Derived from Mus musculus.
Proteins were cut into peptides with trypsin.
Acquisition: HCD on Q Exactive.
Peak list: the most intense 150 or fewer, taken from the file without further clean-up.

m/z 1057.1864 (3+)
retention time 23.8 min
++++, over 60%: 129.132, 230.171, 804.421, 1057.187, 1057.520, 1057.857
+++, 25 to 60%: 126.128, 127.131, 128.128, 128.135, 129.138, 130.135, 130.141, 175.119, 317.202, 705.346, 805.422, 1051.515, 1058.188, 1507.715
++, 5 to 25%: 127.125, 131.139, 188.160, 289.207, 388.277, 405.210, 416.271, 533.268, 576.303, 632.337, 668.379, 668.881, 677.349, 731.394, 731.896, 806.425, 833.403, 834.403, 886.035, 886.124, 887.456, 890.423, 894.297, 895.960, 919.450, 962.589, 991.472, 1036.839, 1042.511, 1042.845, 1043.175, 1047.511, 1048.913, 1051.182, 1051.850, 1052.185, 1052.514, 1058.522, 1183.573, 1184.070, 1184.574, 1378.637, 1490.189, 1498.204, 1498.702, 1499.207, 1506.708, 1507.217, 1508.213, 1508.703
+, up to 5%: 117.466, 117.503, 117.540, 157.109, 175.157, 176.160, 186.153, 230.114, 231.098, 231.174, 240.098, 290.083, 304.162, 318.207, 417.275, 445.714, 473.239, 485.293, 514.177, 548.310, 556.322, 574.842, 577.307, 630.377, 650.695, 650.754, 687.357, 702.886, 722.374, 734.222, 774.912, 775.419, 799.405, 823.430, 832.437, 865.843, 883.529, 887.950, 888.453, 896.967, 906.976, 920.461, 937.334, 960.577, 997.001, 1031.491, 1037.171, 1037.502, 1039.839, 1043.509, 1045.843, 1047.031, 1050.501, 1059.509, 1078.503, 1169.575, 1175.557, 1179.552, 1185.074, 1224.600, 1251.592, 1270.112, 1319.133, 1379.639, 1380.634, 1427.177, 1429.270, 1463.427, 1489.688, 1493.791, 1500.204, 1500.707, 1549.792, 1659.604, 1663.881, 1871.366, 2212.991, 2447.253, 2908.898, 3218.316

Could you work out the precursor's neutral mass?
It comes to 3168.537 Da, via (m/z − 1.00728) × 3.

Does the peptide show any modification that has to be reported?
Yes (a TMT 6/10/11-plex tag on the N-terminus, carbamidomethylation on C3 and a TMT 6/10/11-plex tag on K16).

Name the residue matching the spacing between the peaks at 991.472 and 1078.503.
Difference 87.031, in line with serine (S) (residue mass 87.032).

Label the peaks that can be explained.
126.128 [reporter], 127.125 [reporter], 127.131 [reporter], 128.128 [reporter], 128.135 [reporter], 129.132 [reporter], 129.138 [reporter], 130.135 [reporter], 130.141 [reporter], 131.139 [reporter], 157.109 [y1-H2O], 175.119 [y1], 230.114 [internal QT], 230.171 [tag ion], 231.098 [internal TE], 231.174 [tag ion isotope], 289.207 [a1], 290.083 [internal C[Carbamidomethyl]E], 304.162 [y2], 317.202 [b1], 318.207 [b1 isotope], 388.277 [a2], 405.210 [y3], 416.271 [b2], 417.275 [b2 isotope], 533.268 [y4], 548.310 [a3], 576.303 [b3], 577.307 [b3 isotope], 630.377 [internal SGK[TMT6plex]Q], 632.337 [y5], 677.349 [a4], 702.886 [y10++], 705.346 [b4], 731.394 [y11++], 731.896 [y11++ isotope], 774.912 [y12++], 775.419 [y12++ isotope], 804.421 [y7], 805.422 [y7 isotope], 806.425 [y7 2nd isotope], 833.403 [b5], 834.403 [b5 isotope], 887.456 [y14-NH3++], 887.950 [y14-NH3++ isotope], 888.453 [y14-NH3++ 2nd isotope], 890.423 [b6], 895.960 [y14++], 919.450 [y8], 920.461 [y8 isotope], 991.472 [b7], 1047.511 [y9], 1051.182 [p-H2O+++], 1051.515 [p-NH3+++], 1051.850 [p-NH3+++ isotope], 1052.185 [p-NH3+++ 2nd isotope], 1052.514 [p-NH3+++ 3rd isotope], 1057.187 [p+++], 1057.520 [p+++ isotope], 1057.857 [p+++ 2nd isotope], 1058.188 [p+++ 3rd isotope], 1078.503 [b8], 1179.552 [b9], 1183.573 [b18++], 1184.070 [b18++ isotope], 1184.574 [b18++ 2nd isotope], 1185.074 [b18++ 3rd isotope], 1224.600 [y21-NH3++], 1427.177 [y24++], 1489.688 [b12-H2O]

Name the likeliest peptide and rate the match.
[TMT6plex]-SVC[Carbamidomethyl]EQGTSTAEQNSGK[TMT6plex]QDATVQTER
ID confidence: confident